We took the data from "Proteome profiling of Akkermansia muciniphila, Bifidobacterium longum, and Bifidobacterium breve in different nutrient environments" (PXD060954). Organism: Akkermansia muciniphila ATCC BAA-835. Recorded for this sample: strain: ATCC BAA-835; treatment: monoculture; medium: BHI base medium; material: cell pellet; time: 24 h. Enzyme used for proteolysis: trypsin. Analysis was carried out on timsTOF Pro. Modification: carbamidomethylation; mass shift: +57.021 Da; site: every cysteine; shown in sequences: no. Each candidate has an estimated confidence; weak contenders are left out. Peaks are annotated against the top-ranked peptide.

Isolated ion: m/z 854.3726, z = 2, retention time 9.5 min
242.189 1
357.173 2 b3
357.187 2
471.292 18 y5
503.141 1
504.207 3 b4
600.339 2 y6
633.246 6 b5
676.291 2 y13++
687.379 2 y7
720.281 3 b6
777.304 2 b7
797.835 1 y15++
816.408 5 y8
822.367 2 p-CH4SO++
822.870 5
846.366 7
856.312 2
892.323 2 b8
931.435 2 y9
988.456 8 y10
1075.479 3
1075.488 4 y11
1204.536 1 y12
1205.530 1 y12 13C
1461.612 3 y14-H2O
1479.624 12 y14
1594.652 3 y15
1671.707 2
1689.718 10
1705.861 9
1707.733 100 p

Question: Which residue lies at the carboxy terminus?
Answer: Lysine (K).

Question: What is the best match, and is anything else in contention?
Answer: LDQM[Oxidation]ESGDESEPGGLK, probability 0.99

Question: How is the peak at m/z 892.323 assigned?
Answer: The ion observed at m/z 892.323 is b8. It represents the first 8 residues (LDQMESGD), charge 1+.

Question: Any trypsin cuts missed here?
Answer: Count: 0.

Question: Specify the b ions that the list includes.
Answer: b3, b4, b5, b6, b7 and b8.